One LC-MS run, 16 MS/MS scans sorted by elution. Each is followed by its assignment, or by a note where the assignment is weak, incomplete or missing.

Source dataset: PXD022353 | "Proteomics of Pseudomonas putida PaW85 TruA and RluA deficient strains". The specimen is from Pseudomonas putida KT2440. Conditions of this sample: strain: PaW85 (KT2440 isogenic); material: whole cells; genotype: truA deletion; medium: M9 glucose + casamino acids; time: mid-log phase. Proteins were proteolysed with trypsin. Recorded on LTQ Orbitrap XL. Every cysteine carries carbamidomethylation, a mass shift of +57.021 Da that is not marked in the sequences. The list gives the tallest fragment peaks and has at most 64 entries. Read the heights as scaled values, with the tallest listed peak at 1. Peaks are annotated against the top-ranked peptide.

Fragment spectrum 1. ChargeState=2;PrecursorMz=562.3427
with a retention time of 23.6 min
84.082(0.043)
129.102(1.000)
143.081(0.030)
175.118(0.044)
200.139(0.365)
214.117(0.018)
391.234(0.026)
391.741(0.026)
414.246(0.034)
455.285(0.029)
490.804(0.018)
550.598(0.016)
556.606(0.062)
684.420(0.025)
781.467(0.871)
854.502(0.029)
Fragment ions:
  684.42 y_7
  781.47 y_8
  391.23 y_8(2+)
  455.29 y_9(2+)
  490.80 y_10(2+)
  143.08 b_2
  214.12 b_3
  129.10 y_1-H2O
  200.14 y_2-H2O
  84.08 imm(K-NH3)
ID: AAAKPAARPAAK isolated at M+1
Certainty: high, 90%
Theoretical neutral mass: 1121.6669 Da

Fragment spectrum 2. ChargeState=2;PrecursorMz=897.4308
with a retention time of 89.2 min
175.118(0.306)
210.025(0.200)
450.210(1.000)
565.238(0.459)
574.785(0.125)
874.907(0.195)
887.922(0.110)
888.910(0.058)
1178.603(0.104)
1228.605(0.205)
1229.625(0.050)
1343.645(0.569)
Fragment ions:
  175.12 y_1
  450.21 y_4
  565.24 y_5
  1228.61 b_11
  1343.65 b_12
  887.92 precursor-H2O(2+)
ID: TQGVEITVREDDGSMR isolated at M+1
Certainty: low, 60%
Competing matches: none of these - low, 40%

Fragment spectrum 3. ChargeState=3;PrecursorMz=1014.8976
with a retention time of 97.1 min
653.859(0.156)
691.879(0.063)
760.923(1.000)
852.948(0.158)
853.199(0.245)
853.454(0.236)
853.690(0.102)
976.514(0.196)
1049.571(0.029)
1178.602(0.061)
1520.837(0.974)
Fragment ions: nothing assigned
ID: not identified

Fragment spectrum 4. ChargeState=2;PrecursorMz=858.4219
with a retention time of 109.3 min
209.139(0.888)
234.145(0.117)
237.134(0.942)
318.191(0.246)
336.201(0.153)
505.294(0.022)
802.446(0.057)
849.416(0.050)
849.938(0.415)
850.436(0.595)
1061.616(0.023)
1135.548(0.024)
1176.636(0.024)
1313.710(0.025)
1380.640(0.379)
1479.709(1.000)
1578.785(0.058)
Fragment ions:
  802.45 y_7
  1135.55 y_10
  1380.64 y_13
  1479.71 y_14
  1578.79 y_15
  237.13 b_2
  336.20 b_3
  318.19 b_3-H2O
  209.14 a_2
  849.42 precursor-H2O(2+)
ID: HVVGSTAM[Oxidation]DQVLTEGR
Certainty: low, 45%
Competing matches: HVVGSTSMDQVLTEGR - low, 45%
The evidence is split between these peptides.

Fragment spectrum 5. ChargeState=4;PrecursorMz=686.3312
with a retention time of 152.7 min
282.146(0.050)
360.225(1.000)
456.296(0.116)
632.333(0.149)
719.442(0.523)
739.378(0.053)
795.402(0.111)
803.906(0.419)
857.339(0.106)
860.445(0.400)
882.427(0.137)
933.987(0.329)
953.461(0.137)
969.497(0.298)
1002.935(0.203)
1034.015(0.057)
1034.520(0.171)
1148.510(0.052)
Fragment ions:
  719.44 y_6
  360.23 y_6(2+)
  739.38 y_13(2+)
  803.91 y_14(2+)
  860.45 y_15(2+)
  933.99 y_16(2+)
  969.50 y_17(2+)
  1034.02 y_18(2+)
  282.15 b_3-NH3
  857.34 b_8-H2O
  1002.94 b_18-H2O(2+)
  1034.52 y_18(2+) isotope
ID: QAVESCEAFLEAERASEDPKVFTK isolated at M+1
Certainty: high, 90%
Theoretical neutral mass: 2740.3014 Da

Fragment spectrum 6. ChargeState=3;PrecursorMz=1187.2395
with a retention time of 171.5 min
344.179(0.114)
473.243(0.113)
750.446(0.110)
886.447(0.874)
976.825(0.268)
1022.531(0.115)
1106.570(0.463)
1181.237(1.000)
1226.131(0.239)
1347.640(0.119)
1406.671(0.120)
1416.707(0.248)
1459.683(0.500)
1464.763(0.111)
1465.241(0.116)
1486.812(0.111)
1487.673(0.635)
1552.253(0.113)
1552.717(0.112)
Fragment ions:
  886.45 y_16(2+)
  1347.64 y_24(2+)
  1459.68 y_26(2+)
  1552.25 y_28(2+)
  344.18 b_3
  1552.72 b_28-H2O(2+)
  1181.24 precursor-H2O(3+)
ID: TEILNASHDLN[Deamidated]YGDMIPEEERVVTISHGGYAK
Certainty: low, 40%
Competing matches: none of these - low, 60%

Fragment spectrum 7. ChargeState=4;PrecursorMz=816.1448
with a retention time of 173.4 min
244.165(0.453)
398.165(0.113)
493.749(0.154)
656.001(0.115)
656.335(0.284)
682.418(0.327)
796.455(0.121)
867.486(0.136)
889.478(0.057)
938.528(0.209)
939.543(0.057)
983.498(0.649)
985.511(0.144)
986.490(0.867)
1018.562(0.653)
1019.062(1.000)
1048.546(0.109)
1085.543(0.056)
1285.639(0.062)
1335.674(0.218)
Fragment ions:
  986.49 y_8
  493.75 y_8(2+)
  1285.64 y_11
  983.50 y_18(2+)
  656.00 y_18(3+)
  398.17 int. PAND
  656.34 y_18(3+) isotope
ID: VGCFQYSPVEGAPANDLGLAEVPDDVKQER isolated at M+1
Certainty: low, 60%
Competing matches: none of these - low, 40%

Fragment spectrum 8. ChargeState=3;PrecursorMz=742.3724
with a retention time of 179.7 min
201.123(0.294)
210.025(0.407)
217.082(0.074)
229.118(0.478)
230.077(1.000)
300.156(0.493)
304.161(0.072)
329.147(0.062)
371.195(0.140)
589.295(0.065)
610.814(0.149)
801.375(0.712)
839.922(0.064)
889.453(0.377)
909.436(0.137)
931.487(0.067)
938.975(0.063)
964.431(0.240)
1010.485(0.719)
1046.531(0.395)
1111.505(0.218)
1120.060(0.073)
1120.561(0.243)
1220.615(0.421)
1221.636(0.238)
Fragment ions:
  909.44 y_8
  1010.49 y_9
  1220.62 y_11
  610.81 y_11(2+)
  230.08 b_2
  329.15 b_3
  1046.53 y_19-NH3(2+)
  201.12 int. VE-CO
  229.12 int. VE
ID: DNVEGYVINPLTNNNFATTK isolated at M+1
Certainty: high, 85%
Competing matches: none of these - very low, 15%
Theoretical neutral mass: 2223.0808 Da

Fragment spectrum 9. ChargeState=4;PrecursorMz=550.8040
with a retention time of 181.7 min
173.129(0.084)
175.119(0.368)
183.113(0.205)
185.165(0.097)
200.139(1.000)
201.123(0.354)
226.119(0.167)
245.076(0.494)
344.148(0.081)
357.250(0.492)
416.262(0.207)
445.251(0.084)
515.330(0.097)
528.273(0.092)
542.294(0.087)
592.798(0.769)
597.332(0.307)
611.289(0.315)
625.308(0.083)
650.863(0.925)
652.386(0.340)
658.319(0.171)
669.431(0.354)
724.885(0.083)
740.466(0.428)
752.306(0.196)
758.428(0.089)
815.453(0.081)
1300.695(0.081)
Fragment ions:
  175.12 y_1
  416.26 y_3
  515.33 y_4
  652.39 y_5
  650.86 y_10(2+)
  758.43 y_12(2+)
  200.14 a_2
  344.15 int. DEV
ID: NLDEVLSKPFLYQHVLQR isolated at M+1
Certainty: high, 85%
Competing matches: none of these - very low, 15%
Theoretical neutral mass: 2198.1848 Da

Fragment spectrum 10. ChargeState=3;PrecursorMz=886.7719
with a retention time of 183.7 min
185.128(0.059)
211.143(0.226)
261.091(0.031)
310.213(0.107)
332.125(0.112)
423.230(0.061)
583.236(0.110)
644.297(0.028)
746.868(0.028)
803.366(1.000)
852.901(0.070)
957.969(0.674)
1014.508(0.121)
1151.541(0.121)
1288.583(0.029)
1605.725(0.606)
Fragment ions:
  423.23 y_3
  1151.54 y_10
  1288.58 y_11
  1605.73 y_14
  803.37 y_14(2+)
  852.90 y_15(2+)
  957.97 y_17(2+)
  185.13 b_2
  644.30 b_7
  211.14 int. PL
  261.09 int. ME
  310.21 int. VPL
  332.13 int. MEA
ID: ALMEAAGVPLVPGYHGEAQDLDTFR isolated at M+1
Certainty: moderate, 65%
Competing matches: ALMEAAGVPLVPGYHGDAQDLETFR isolated at M+1 - very low, 25%
The evidence is split between these peptides.

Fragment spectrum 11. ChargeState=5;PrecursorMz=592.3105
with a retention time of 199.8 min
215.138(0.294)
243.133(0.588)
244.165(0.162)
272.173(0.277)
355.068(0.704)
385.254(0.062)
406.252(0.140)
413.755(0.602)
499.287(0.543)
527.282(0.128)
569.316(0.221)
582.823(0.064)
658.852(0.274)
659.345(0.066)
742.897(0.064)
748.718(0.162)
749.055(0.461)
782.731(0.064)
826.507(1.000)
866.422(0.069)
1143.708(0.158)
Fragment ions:
  406.25 y_7(2+)
  499.29 y_8(2+)
  658.85 y_11(2+)
  742.90 y_13(2+)
  569.32 y_5-NH3
ID: QGVIDVTPLRFDMPAGFDWPKPGTRR isolated at M+1
Certainty: low, 60%
Competing matches: none of these - low, 40%

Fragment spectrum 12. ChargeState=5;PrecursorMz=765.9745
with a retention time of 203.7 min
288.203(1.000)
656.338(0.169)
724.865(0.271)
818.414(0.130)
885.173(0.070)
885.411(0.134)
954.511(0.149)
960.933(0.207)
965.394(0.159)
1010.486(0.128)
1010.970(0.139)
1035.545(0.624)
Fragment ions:
  288.20 y_2
  954.51 y_7
  656.34 y_11(2+)
  724.87 y_12(2+)
  818.41 y_21(3+)
  960.93 b_16(2+)
  1010.49 b_17(2+)
  1035.55 y_8-H2O
ID: FLGEHWACELQHSPLDVVAWHGSNVPYKYDLR isolated at M+2
Certainty: low, 60%
Competing matches: none of these - low, 40%

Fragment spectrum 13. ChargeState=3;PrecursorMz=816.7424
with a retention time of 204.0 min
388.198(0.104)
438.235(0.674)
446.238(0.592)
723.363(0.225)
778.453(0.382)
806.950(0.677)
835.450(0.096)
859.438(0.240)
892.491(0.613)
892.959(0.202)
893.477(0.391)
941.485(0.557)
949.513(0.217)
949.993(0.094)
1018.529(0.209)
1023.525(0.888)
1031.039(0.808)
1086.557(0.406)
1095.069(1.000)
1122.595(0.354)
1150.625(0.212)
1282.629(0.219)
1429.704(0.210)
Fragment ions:
  438.24 y_4
  778.45 y_8
  892.49 y_9
  1023.53 y_10
  1122.60 y_11
  1282.63 y_12
  1429.70 y_13
  1018.53 b_9
ID: DLHDKNPVVFCVMNGGLIFSGK isolated at M+1
Certainty: high, 90%
Theoretical neutral mass: 2446.2137 Da

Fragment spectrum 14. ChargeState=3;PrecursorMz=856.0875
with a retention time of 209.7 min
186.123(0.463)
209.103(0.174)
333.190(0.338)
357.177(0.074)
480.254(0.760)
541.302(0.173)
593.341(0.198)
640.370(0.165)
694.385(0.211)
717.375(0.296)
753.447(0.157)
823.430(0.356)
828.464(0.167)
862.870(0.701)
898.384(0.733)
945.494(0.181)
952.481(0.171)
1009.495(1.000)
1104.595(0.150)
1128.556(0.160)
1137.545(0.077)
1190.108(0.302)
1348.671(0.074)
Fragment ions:
  333.19 y_3
  480.25 y_4
  593.34 y_5
  694.39 y_6
  823.43 y_7
  952.48 y_8
  1009.50 y_9
  1137.55 y_10
  357.18 b_4
  541.30 b_6
  753.45 b_8
ID: LADGIALVAPM[Oxidation]DDEQGEETIFSAR isolated at M+2
Certainty: high, 90%
Theoretical neutral mass: 2563.2112 Da

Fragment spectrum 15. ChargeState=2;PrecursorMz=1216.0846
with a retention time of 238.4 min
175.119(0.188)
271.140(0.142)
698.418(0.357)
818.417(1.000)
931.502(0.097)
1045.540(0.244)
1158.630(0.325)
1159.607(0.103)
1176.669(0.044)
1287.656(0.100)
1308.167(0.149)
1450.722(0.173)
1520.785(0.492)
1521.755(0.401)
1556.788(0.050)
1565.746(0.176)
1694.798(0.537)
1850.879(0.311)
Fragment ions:
  175.12 y_1
  818.42 y_7
  931.50 y_8
  1045.54 y_9
  1158.63 y_10
  1287.66 y_11
  1450.72 y_12
  1565.75 y_13
  1694.80 y_14
  1850.88 y_16
ID: IGDFFGVEDYELNLPAEQFAR isolated at M+1
Certainty: very high, 99%
Theoretical neutral mass: 2429.1539 Da

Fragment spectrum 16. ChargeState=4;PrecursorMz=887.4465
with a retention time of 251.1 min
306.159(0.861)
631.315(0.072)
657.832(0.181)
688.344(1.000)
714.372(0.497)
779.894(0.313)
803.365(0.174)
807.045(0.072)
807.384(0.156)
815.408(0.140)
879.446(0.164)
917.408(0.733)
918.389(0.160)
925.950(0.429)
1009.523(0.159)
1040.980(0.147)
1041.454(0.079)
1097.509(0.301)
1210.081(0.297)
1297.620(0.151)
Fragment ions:
  306.16 y_2
  631.32 y_5
  688.34 y_6
  803.37 y_7
  917.41 y_8
  925.95 y_16(2+)
  1040.98 y_18(2+)
  1097.51 y_19(2+)
  1210.08 y_21(2+)
  807.05 y_21(3+)
  807.38 y_21(3+) isotope
ID: VSGVLLDLGVSSPQLDDPERGFSFLNDGPLDMR isolated at M+1
Certainty: high, 90%
Theoretical neutral mass: 3544.7508 Da